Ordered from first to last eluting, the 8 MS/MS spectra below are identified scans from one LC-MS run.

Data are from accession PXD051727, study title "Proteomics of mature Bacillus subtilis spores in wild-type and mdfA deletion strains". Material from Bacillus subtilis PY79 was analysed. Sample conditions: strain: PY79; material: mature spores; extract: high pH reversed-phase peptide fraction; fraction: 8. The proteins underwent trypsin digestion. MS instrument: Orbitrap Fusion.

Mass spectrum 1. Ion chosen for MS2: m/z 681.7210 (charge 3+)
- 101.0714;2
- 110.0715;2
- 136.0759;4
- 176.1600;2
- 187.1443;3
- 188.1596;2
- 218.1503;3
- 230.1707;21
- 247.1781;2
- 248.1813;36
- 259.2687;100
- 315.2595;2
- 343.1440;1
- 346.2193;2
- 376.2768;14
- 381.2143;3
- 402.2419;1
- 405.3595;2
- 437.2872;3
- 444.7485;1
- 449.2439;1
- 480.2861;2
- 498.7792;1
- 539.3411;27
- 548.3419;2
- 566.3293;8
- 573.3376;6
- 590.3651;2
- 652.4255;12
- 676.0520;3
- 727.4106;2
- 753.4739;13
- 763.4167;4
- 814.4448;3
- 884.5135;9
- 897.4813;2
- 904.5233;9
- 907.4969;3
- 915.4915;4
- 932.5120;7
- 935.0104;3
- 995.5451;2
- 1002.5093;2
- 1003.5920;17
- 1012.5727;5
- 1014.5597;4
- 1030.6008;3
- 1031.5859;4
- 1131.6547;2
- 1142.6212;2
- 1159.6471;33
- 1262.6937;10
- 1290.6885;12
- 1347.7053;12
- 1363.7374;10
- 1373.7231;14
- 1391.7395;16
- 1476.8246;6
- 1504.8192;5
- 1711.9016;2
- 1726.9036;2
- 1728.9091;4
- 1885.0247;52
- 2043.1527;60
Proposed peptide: [+229.1629]-GFRPGSTVQMTIYK[+229.1629] - 0.99
Marked peaks:
- 376.2768: y1
- 539.3411: y2
- 652.4255: y3
- 753.4739: y4
- 884.5135: y5
- 1012.5727: y6
- 590.3651: b3
- 932.5120: b7
- 1031.5859: b8
- 1159.6471: b9
- 1290.6885: b10
- 1391.7395: b11
- 1504.8192: b12
- 995.5451: y6-NH3
- 573.3376: b3-NH3
- 814.4448: b6-NH3
- 915.4915: b7-NH3
- 1014.5597: b8-NH3
- 1142.6212: b9-NH3
- 1373.7231: b11-H2O
- 904.5233: a7
- 1003.5920: a8
- 1131.6547: a9
- 1262.6937: a10
- 1363.7374: a11
- 1476.8246: a12
- 676.0520: precursor-NH3^3
- 2043.1527: precursor
- 101.0714: Imm-Q
- 136.0759: Imm-Y
- 230.1707: tag ion

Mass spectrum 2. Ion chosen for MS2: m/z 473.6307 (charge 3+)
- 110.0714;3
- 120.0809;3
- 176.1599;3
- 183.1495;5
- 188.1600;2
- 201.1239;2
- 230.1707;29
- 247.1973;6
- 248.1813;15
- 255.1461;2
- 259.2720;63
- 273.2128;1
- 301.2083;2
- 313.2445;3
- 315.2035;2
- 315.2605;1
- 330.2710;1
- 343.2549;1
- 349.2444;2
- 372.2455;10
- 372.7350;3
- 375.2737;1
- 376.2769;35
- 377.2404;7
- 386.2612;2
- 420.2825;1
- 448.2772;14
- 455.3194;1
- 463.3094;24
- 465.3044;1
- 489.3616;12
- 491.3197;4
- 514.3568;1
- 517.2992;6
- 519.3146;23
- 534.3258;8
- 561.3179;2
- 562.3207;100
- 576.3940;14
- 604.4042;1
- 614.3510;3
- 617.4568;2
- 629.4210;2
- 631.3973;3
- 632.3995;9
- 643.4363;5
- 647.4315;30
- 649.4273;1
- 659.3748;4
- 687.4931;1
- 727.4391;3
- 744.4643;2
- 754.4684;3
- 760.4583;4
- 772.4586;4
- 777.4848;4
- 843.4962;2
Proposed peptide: [+229.1629]-FANPIALSK[+229.1629] - 0.99
Protein: Two-component system WalR/WalK regulatory protein YycI (yycI, Q45612)
Marked peaks:
- 376.2769: y1
- 463.3094: y2
- 576.3940: y3
- 647.4315: y4
- 377.2404: b1
- 448.2772: b2
- 562.3207: b3
- 659.3748: b4
- 772.4586: b5
- 843.4962: b6
- 629.4210: y4-H2O
- 372.2455: y5-NH3^2
- 349.2444: a1
- 420.2825: a2
- 534.3258: a3
- 744.4643: a5
- 201.1239: int LS
- 120.0809: Imm-F
- 230.1707: tag ion

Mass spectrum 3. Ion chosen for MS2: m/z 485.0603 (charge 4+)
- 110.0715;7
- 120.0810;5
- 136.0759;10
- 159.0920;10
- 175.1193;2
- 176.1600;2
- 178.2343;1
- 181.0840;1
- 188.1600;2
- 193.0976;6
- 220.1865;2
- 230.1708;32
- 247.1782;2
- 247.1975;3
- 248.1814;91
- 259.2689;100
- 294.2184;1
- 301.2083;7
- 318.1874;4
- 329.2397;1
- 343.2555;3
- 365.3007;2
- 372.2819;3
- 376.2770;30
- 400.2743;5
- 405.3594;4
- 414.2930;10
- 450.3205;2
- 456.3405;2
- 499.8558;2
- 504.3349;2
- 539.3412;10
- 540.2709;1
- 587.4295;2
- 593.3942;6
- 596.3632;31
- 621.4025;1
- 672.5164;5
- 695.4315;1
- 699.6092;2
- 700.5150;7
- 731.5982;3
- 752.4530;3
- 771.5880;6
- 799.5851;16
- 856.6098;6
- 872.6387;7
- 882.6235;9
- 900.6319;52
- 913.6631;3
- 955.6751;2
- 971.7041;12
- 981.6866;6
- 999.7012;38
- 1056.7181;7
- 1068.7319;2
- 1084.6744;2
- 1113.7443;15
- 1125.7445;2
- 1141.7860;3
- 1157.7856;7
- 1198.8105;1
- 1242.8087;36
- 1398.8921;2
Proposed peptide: [+229.1629]-K[+229.1629]IVTVWGVGYK[+229.1629] - 0.99
Protein: Transcriptional regulatory protein ResD (resD, P35163)
Marked peaks:
- 376.2770: y1
- 539.3412: y2
- 596.3632: y3
- 695.4315: y4
- 752.4530: y5
- 587.4295: b1
- 294.2184: b1^2
- 700.5150: b2
- 799.5851: b3
- 900.6319: b4
- 999.7012: b5
- 593.3942: b6^2
- 1242.8087: b7
- 1398.8921: b9
- 882.6235: b4-H2O
- 981.6866: b5-H2O
- 672.5164: a2
- 771.5880: a3
- 872.6387: a4
- 971.7041: a5
- 136.0759: Imm-Y
- 159.0920: Imm-W
- 230.1708: tag ion

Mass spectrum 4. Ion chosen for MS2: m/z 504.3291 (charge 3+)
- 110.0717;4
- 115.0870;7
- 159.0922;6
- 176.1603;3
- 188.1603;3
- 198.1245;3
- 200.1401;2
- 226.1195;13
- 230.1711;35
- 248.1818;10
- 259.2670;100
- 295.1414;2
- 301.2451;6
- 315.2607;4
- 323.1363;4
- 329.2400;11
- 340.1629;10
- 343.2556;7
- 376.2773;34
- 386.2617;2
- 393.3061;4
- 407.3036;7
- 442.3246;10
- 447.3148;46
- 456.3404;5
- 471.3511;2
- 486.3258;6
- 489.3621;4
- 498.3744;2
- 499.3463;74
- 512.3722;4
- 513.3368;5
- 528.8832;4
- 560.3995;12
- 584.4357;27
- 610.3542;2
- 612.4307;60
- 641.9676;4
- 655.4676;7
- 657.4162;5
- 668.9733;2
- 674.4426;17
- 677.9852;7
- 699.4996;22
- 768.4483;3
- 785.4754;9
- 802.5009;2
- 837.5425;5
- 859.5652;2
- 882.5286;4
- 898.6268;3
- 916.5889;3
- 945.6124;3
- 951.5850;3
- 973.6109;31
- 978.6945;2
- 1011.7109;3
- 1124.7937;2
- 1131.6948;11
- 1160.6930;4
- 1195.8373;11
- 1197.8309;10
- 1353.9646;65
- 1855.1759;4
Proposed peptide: [+229.1629]-VLGIPQNLAK[+229.1629] - 0.99
Protein: Putative lipid kinase BmrU (bmrU, P39074)
Marked peaks:
- 376.2773: y1
- 447.3148: y2
- 560.3995: y3
- 674.4426: y4
- 802.5009: y5
- 329.2400: b1
- 442.3246: b2
- 499.3463: b3
- 612.4307: b4
- 837.5425: b6
- 951.5850: b7
- 657.4162: y4-NH3
- 785.4754: y5-NH3
- 882.5286: y6-NH3
- 301.2451: a1
- 471.3511: a3
- 584.4357: a4
- 340.1629: int PQN
- 230.1711: tag ion

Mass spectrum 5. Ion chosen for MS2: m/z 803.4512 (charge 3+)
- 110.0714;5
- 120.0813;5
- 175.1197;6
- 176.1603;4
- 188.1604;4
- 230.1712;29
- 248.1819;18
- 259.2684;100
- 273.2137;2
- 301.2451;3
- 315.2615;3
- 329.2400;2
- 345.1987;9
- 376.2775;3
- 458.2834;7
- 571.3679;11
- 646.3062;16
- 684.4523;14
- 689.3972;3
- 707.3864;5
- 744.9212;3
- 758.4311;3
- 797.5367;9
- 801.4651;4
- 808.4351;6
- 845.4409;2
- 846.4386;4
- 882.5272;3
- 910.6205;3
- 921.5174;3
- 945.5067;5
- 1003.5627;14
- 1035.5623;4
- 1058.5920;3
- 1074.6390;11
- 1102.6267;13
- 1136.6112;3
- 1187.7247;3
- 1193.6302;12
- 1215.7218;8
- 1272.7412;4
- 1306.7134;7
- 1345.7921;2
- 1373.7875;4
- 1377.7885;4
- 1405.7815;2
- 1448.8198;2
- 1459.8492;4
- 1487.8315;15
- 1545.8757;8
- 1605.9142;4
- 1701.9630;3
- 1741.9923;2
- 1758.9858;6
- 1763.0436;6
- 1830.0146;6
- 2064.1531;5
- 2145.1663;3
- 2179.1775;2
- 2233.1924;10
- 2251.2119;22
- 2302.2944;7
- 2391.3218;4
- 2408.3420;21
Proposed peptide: [+229.1629]-DWDK[+229.1629]VIGTNLTGAFLGSR - 0.99
Protein: Glucose 1-dehydrogenase (gdh, P12310)
Marked peaks:
- 175.1197: y1
- 707.3864: y7
- 808.4351: y8
- 921.5174: y9
- 1035.5623: y10
- 1136.6112: y11
- 1193.6302: y12
- 1306.7134: y13
- 1405.7815: y14
- 1763.0436: y15
- 2064.1531: y17
- 345.1987: b1
- 646.3062: b3
- 1003.5627: b4
- 1102.6267: b5
- 1215.7218: b6
- 1272.7412: b7
- 1373.7875: b8
- 1487.8315: b9
- 1701.9630: b11
- 1758.9858: b12
- 1830.0146: b13
- 1074.6390: a5
- 1187.7247: a6
- 1345.7921: a8
- 2408.3420: precursor
- 120.0813: Imm-F
- 230.1712: tag ion

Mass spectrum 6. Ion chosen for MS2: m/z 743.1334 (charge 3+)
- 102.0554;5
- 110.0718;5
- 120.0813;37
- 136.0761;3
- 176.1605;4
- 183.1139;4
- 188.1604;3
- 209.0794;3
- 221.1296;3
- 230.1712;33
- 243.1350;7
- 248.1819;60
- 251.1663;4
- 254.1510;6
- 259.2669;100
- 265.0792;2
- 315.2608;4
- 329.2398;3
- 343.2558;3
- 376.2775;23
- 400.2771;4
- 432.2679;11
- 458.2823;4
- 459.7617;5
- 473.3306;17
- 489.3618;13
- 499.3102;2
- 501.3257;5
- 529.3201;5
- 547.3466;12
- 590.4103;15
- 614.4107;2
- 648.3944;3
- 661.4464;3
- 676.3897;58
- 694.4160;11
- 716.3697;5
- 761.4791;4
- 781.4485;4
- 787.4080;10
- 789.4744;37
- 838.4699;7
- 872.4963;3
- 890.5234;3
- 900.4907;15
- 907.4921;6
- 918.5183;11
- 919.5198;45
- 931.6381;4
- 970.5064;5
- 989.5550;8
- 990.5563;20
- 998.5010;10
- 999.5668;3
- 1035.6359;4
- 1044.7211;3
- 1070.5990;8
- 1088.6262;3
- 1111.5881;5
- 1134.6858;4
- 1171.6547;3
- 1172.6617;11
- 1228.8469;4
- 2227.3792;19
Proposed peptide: [+229.1629]-LDEEALVAILTK[+229.1629]PK[+229.1629] - 0.90
Protein: ATP-dependent Clp protease ATP-binding subunit ClpX (clpX, P50866)
Marked peaks:
- 376.2775: y1
- 473.3306: y2
- 931.6381: y4
- 1044.7211: y5
- 1228.8469: y7
- 343.2558: b1
- 458.2823: b2
- 716.3697: b4
- 787.4080: b5
- 900.4907: b6
- 999.5668: b7
- 1070.5990: b8
- 315.2608: a1
- 872.4963: a6
- 102.0554: Imm-E
- 230.1712: tag ion

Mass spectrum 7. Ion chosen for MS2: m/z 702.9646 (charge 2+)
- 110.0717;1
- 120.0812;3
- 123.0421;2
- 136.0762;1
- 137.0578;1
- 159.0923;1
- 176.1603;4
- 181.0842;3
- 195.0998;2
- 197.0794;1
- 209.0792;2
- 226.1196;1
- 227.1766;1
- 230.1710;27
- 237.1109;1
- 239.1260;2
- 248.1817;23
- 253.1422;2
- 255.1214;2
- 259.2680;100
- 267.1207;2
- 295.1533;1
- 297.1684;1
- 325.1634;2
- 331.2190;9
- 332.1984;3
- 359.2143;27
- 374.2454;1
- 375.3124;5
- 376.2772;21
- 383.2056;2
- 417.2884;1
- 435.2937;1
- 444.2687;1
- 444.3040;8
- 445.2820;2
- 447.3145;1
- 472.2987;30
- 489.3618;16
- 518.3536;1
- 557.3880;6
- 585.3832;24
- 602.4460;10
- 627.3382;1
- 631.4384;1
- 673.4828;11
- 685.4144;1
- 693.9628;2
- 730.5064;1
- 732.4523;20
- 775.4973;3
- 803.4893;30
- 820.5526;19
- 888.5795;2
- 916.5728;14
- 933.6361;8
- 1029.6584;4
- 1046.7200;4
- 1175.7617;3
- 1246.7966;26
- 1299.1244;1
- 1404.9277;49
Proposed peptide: [+229.1629]-ELIFAILK[+229.1629] - 0.99
Protein: Transcription termination factor Rho (rho, Q03222)
Marked peaks:
- 376.2772: y1
- 489.3618: y2
- 602.4460: y3
- 673.4828: y4
- 820.5526: y5
- 933.6361: y6
- 1046.7200: y7
- 359.2143: b1
- 472.2987: b2
- 585.3832: b3
- 732.4523: b4
- 803.4893: b5
- 916.5728: b6
- 1029.6584: b7
- 331.2190: a1
- 444.3040: a2
- 557.3880: a3
- 775.4973: a5
- 888.5795: a6
- 693.9628: precursor-H2O^2
- 1404.9277: precursor
- 227.1766: int LI
- 332.1984: int IFA
- 374.2454: int LIF
- 445.2820: int LIFA
- 120.0812: Imm-F
- 230.1710: tag ion

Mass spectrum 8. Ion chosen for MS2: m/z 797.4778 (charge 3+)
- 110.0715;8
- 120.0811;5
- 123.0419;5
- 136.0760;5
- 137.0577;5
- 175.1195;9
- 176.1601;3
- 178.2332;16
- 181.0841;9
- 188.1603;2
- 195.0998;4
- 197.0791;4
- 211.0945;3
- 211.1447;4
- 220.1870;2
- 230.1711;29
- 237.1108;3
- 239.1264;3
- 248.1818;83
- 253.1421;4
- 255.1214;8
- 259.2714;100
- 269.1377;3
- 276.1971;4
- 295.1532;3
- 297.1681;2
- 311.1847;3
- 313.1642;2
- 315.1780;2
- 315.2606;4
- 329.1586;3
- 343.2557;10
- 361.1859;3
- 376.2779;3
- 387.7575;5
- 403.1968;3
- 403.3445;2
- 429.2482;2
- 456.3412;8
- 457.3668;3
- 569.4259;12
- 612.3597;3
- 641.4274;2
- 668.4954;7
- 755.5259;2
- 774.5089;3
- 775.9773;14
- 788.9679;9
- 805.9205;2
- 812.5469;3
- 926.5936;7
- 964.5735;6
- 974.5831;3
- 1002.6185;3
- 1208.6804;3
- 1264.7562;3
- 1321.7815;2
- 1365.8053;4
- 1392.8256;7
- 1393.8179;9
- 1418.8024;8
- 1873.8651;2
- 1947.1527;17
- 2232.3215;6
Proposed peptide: [+229.1629]-LLLVSGNVTYVIDK[+229.1629]LER - 0.90
Protein: Uncharacterized HTH-type transcriptional regulator YkoM (ykoM, O34949)
Marked peaks:
- 175.1195: y1
- 774.5089: y4
- 387.7575: y4^2
- 1002.6185: y6
- 1264.7562: y8
- 1365.8053: y9
- 343.2557: b1
- 456.3412: b2
- 569.4259: b3
- 668.4954: b4
- 755.5259: b5
- 812.5469: b6
- 926.5936: b7
- 315.2606: a1
- 136.0760: Imm-Y
- 230.1711: tag ion